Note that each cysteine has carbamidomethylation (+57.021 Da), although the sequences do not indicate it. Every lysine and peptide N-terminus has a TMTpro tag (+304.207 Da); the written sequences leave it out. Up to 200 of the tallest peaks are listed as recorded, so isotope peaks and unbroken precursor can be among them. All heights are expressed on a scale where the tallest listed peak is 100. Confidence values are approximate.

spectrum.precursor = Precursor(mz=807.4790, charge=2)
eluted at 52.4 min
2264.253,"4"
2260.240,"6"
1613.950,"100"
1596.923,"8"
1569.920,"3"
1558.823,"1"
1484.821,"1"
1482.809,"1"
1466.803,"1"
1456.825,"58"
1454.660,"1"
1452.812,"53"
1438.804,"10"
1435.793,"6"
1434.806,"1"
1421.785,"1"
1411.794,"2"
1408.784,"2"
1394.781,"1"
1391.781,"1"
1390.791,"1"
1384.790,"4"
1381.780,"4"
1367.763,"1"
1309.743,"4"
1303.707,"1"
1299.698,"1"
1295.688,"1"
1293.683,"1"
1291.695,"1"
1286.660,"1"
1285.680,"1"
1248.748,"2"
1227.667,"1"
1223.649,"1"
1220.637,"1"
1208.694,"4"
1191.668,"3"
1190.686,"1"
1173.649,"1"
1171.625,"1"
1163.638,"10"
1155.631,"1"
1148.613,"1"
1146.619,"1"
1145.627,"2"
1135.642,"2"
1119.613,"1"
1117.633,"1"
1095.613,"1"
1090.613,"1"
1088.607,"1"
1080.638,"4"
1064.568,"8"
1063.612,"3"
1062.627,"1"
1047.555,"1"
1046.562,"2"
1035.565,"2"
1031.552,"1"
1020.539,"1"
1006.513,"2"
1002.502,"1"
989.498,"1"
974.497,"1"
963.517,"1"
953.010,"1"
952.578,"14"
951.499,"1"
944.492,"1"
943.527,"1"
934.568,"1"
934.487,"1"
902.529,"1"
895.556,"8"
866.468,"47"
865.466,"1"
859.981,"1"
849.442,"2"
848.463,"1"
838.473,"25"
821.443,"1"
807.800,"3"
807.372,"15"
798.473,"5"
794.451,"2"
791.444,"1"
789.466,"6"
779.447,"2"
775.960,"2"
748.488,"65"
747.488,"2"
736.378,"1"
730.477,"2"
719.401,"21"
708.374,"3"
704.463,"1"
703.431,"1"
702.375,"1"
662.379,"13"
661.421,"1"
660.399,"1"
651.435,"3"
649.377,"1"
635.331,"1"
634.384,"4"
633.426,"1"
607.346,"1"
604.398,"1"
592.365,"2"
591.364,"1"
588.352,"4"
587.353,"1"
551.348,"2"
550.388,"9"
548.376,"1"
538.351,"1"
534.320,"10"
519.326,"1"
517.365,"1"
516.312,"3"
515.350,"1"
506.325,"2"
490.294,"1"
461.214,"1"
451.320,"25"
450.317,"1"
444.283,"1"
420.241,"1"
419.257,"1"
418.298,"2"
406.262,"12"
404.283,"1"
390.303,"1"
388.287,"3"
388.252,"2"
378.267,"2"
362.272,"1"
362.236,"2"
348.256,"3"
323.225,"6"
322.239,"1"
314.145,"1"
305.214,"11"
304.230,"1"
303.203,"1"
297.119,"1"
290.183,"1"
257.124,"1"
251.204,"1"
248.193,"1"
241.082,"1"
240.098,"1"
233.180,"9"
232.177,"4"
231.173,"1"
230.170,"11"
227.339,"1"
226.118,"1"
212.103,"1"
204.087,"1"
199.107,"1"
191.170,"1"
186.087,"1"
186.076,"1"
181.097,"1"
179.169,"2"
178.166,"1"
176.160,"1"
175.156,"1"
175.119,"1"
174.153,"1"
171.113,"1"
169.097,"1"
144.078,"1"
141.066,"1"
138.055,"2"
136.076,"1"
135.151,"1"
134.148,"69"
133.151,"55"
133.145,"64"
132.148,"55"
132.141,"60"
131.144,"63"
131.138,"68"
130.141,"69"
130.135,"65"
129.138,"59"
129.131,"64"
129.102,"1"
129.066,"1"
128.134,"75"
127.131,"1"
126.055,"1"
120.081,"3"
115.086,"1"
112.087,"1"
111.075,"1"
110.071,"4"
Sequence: TQQGFPTVK [0.99]
PTMs: only the fixed ones | Intensity explained: 78% | Cleavages seen: 8 of 8 | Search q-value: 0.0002 | Observed mass: 1612.943 Da
Marked peaks: [(120.081, "F immonium"), (127.131, "tag reporter"), (128.134, "tag reporter"), (129.131, "tag reporter"), (129.138, "tag reporter"), (130.135, "tag reporter"), (130.141, "tag reporter"), (131.138, "tag reporter"), (131.144, "tag reporter"), (132.141, "tag reporter"), (132.148, "tag reporter"), (133.145, "tag reporter"), (133.151, "tag reporter"), (134.148, "tag reporter"), (135.151, "tag reporter"), (171.113, "int. PT-CO"), (181.097, "int. PT-H2O"), (186.087, "int. QG"), (199.107, "int. PT"), (257.124, "int. QQ"), (305.214, "cleaved tag"), (314.145, "int. QQG"), (378.267, "a1"), (406.262, "b1"), (451.320, "y1"), (461.214, "int. QQGF"), (506.325, "a2"), (516.312, "b2-H2O"), (534.320, "b2"), (550.388, "y2"), (633.426, "y3-H2O"), (634.384, "a3"), (651.435, "y3"), (662.379, "b3"), (702.375, "b4-NH3"), (719.401, "b4"), (730.477, "y4-H2O"), (748.488, "y4"), (798.473, "precursor-H2O^2+"), (838.473, "a5"), (848.463, "b5-H2O"), (849.442, "b5-NH3"), (866.468, "b5"), (895.556, "y5"), (934.568, "y6-H2O"), (952.578, "y6"), (963.517, "b6"), (1046.562, "b7-H2O"), (1062.627, "y7-H2O"), (1063.612, "y7-NH3"), (1064.568, "b7"), (1080.638, "y7"), (1135.642, "a8"), (1145.627, "b8-H2O"), (1163.638, "b8"), (1190.686, "y8-H2O"), (1191.668, "y8-NH3"), (1208.694, "y8"), (1613.950, "precursor")]

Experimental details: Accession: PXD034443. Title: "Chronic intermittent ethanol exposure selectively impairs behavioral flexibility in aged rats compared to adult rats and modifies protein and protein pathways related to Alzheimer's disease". The sample derives from Rattus norvegicus. Sample conditions: material: hippocampus; time: aged (70 weeks old at start); tmt mix: ethanol gavage and water gavage rats; fraction: 10. Cleavage enzyme: trypsin. Spectrometer: Q Exactive HF.